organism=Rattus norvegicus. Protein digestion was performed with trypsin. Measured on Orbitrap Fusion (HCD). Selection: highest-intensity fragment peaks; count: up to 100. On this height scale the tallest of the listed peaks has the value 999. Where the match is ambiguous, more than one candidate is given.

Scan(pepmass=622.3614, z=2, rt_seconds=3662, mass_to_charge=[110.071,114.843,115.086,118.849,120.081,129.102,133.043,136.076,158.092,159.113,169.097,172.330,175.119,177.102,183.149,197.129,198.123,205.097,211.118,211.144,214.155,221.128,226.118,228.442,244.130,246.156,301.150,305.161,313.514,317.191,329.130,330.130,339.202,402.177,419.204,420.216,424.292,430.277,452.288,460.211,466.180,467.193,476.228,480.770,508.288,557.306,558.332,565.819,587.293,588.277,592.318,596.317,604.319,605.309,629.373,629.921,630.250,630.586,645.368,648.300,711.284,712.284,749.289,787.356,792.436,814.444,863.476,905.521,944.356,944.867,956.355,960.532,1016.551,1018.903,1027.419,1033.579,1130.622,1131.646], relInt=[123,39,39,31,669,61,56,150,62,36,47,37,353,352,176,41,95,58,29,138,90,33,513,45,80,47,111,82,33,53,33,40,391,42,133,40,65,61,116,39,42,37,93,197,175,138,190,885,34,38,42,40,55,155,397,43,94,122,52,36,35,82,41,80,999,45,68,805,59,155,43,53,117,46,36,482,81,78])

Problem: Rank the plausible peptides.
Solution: LPQIYAQLAAR (0.99)

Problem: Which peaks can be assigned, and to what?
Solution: [(136.076, "imm(Y)"), (158.092, "y1-NH3"), (175.119, "y1"), (183.149, "a2"), (198.123, "int. PQ-CO"), (211.144, "b2"), (226.118, "int. PQ"), (246.156, "y2"), (317.191, "y3"), (339.202, "b3"), (424.292, "a4"), (430.277, "y4"), (452.288, "b4"), (557.306, "y10-NH3++"), (558.332, "y5"), (565.819, "y10++"), (629.373, "y6"), (792.436, "y7"), (814.444, "b7"), (905.521, "y8"), (1016.551, "y9-NH3"), (1033.579, "y9"), (1130.622, "y10")]